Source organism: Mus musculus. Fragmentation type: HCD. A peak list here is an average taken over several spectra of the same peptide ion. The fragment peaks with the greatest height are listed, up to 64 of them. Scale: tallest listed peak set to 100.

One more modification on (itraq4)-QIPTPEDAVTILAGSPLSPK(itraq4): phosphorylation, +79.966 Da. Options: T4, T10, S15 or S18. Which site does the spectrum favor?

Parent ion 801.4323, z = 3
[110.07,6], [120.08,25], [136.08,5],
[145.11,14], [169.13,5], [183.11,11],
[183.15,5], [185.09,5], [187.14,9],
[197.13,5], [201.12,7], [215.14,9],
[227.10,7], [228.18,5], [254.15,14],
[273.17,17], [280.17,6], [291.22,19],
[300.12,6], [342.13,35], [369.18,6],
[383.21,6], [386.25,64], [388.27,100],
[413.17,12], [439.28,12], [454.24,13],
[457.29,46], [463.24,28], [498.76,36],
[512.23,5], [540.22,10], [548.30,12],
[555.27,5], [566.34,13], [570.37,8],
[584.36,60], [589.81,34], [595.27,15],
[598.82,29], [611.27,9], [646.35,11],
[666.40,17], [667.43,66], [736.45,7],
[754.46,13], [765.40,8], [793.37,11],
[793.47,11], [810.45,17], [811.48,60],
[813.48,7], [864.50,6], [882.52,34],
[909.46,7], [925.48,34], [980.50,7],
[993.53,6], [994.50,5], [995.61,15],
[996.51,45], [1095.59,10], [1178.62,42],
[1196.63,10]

Placement on S18 fits y5²⁺ at 383.21, y3 at 555.27 and y5 at 765.40; placement on S15 does not. The modification must be on S18, not on T10, to fit y5 at 765.40, y7 at 909.46 and b10 at 1196.63. Compatible with b4 at 584.36, b7 at 925.48 and b8 at 996.51: S18. Not compatible: T4. Site = S18; peptide = (itraq4)-QIPTPEDAVTILAGSPLS(ph)PK(itraq4).

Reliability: 99%
Peak annotations:
- y1, 291.22
- y2, 388.27
- y3, 555.27
- y5, 765.40
- y5²⁺, 383.21
- y7, 909.46
- y8, 980.50
- b1, 273.17
- b2, 386.25
- b4, 584.36
- b6, 810.45
- b7, 925.48
- b8, 996.51
- b9, 1095.59
- b10, 1196.63
- y3-H3PO4, 457.29
- y4-H3PO4, 570.37
- y5-H3PO4, 667.43
- y6-H3PO4, 754.46
- y7-H3PO4, 811.48
- y8-H3PO4, 882.52
- y9-H3PO4, 995.61
- b4-H2O, 566.34
- b10-H2O, 1178.62
- int VT-H2O, 183.11
- int SP, 185.09
- int TI-CO, 187.14
- int TI-H2O, 197.13
- int VT, 201.12
- int TI, 215.14
- int PE, 227.10
- int PED, 342.13
- int PEDA, 413.17
- int PEDAV, 512.23
- int PTPEDA, 611.27